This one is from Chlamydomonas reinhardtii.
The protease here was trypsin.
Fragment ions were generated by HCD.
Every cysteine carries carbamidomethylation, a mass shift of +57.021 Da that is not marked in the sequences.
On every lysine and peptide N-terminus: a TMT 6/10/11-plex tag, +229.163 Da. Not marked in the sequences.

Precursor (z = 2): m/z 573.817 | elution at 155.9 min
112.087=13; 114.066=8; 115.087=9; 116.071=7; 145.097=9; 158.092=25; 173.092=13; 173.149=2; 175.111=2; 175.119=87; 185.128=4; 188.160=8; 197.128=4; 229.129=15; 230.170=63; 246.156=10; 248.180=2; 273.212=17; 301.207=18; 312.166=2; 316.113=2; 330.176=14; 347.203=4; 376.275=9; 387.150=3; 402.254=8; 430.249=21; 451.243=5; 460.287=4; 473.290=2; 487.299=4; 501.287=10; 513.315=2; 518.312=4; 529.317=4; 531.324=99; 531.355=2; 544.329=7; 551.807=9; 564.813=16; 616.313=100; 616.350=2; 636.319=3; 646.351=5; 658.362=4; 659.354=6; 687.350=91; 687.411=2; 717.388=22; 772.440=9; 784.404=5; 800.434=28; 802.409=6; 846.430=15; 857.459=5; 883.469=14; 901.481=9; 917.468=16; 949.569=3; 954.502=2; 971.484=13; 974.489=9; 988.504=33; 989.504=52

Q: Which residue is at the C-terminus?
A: Arginine (R).

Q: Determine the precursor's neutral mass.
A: It is 1145.619 Da, since (m/z − 1.00728) × 2 gives that value.

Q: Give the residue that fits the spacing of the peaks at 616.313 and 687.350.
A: Observed difference: 71.037. Matching residue: alanine (A). Residue mass: 71.037.

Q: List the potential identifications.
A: AEADAITAR
Probability: 0.99
Lower-ranked matches: none in contention

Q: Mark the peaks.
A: R-NH3 immonium 112.087, int(TA-CO) 145.097, y1-NH3 158.092, int(TA) 173.092, y1 175.119, int(AI) 185.128, y2-NH3 229.129, intact tag 230.170, y2 246.156, a1 273.212, b1 301.207, int(EAD) 316.113, y3-NH3 330.176, y3 347.203, int(EADA) 387.150, a2 402.254, b2 430.249, y4 460.287, a3 473.290, b3 501.287, y5-H2O 513.315, y5 531.324, precursor-H2O++ 564.813, b4 616.313, y6 646.351, a5 659.354, b5 687.350, y7 717.388, a6 772.440, b6 800.434, y8 846.430, b7-H2O 883.469, b7 901.481, b8-H2O 954.502

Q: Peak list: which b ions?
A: b1, b2, b3, b4, b5, b6 and b7.

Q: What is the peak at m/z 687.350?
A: m/z 687.350 represents b5, namely the first 5 residues (AEADA), charge 1+.

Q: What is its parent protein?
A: Uncharacterized protein (CHLRE_07g323250v5, A0A2K3DJ61), residues 222 to 230.